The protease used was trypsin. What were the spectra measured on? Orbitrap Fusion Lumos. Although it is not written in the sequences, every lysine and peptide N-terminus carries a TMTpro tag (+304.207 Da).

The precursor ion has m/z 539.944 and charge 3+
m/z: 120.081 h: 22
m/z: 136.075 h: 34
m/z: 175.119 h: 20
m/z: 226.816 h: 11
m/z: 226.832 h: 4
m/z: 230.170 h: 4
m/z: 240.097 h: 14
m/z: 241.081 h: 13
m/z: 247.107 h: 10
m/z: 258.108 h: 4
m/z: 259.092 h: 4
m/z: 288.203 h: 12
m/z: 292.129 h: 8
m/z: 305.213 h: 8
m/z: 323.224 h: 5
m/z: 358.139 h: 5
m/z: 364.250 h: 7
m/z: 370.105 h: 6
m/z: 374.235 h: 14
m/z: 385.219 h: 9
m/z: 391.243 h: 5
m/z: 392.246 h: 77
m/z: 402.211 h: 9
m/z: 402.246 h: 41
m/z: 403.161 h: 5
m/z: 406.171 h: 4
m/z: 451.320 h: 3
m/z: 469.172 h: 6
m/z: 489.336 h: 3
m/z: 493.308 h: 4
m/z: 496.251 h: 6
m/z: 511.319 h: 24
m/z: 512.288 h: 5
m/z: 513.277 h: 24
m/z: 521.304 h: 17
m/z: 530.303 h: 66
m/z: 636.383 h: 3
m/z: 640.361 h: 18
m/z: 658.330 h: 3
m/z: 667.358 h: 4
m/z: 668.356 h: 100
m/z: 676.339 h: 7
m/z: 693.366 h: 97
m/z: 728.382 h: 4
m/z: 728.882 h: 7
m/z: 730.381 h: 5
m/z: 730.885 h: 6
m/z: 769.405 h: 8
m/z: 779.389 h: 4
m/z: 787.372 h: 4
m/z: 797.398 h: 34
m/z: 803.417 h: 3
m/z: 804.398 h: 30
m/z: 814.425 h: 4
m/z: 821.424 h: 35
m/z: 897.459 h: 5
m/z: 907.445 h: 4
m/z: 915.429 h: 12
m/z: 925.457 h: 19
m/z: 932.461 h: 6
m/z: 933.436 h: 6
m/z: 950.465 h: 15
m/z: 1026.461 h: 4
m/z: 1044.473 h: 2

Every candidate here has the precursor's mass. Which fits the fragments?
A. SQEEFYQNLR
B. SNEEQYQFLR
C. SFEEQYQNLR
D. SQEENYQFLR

C fits best.

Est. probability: 0.99
Peak identities: [(120.081, "Imm-F"), (136.075, "Imm-Y"), (175.119, "y1"), (240.097, "int(EQ-H2O)"), (241.081, "int(EE-H2O)"), (258.108, "int(EQ)"), (259.092, "int(EE)"), (288.203, "y2"), (292.129, "int(QY)"), (305.213, "whole tag"), (364.250, "a1"), (385.219, "y3-NH3"), (392.246, "b1"), (402.246, "y3"), (406.171, "int(YQN)"), (511.319, "a2"), (513.277, "y4-NH3"), (521.304, "b2-H2O"), (530.303, "y4"), (640.361, "a3"), (668.356, "b3"), (676.339, "y5-NH3"), (693.366, "y5"), (769.405, "a4"), (779.389, "b4-H2O"), (797.398, "b4"), (804.398, "y6-NH3"), (821.424, "y6"), (897.459, "a5"), (907.445, "b5-H2O"), (925.457, "b5"), (932.461, "y7-H2O"), (933.436, "y7-NH3"), (950.465, "y7")]